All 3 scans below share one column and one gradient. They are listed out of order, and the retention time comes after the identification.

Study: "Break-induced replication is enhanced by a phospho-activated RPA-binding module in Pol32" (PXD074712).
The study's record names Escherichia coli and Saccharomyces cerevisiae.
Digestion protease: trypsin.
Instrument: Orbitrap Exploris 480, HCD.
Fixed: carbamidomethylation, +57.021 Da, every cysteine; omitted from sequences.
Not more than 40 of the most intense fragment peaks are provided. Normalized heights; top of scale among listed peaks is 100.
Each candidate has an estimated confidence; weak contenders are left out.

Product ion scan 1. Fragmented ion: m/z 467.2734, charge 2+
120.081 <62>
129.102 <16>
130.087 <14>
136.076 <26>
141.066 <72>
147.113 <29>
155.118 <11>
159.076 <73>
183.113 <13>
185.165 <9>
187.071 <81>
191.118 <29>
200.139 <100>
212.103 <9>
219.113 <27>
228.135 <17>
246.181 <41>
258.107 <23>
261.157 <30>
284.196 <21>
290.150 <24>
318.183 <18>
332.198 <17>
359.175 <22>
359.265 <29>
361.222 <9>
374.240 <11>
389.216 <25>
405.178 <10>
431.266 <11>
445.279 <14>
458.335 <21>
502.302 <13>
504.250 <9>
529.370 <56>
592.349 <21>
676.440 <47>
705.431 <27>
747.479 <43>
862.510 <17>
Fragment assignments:
imm F 120.081
y1-H2O 129.102
y1-NH3 130.087
y1 147.113
a2 159.076
b2 187.071
int. AF-CO 191.118
int. AF 219.113
y2 246.181
b3 258.107
int. AVI 284.196
int. AFA 290.150
int. FAV 318.183
y3 359.265
y7 2+ 374.240
int. AFAV 389.216
b4 405.178
int. FAVI 431.266
y4 458.335
y5 529.370
y6 676.440
y7 747.479
y8 862.510
Assignment: ADAFAVIVK (99%)
RT: 35.0 min

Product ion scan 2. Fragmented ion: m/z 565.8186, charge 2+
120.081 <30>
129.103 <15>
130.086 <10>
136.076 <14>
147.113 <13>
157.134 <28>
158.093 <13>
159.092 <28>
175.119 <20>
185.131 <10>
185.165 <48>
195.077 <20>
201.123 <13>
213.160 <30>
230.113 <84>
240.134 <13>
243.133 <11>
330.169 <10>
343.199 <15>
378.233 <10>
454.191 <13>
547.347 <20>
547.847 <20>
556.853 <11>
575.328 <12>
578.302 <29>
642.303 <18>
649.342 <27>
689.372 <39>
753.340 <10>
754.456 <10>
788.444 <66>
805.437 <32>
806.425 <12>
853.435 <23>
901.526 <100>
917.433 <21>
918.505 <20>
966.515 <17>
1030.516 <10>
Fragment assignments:
y1-NH3 158.093
imm W 159.092
y1 175.119
b2 230.113
b3 343.199
y4 575.328
y5 689.372
y6 788.444
y7 901.526
Assignment: TQIVNWLTR (99%)
RT: 39.1 min

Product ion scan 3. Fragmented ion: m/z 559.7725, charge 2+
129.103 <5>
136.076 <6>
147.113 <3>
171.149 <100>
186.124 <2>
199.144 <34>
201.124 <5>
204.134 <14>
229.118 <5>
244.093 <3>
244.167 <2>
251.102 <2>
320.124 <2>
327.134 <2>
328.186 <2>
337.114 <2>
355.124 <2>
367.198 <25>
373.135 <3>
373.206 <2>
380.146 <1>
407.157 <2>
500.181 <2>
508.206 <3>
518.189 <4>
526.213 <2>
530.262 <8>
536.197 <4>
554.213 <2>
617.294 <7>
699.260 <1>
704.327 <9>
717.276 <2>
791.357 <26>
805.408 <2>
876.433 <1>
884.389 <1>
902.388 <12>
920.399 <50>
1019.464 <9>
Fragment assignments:
y1-H2O 129.103
imm Y 136.076
y1 147.113
a2 171.149
y2-H2O 186.124
b2 199.144
int. VE-CO 201.124
y2 204.134
int. VE 229.118
int. SY 251.102
int. YY 327.134
b3 328.186
y3 367.198
y4 530.262
y5 617.294
y6 704.327
y7 791.357
y8-H2O 902.388
y8 920.399
y9 1019.464
Assignment: VVESSSYYGK (99%)
RT: 18.9 min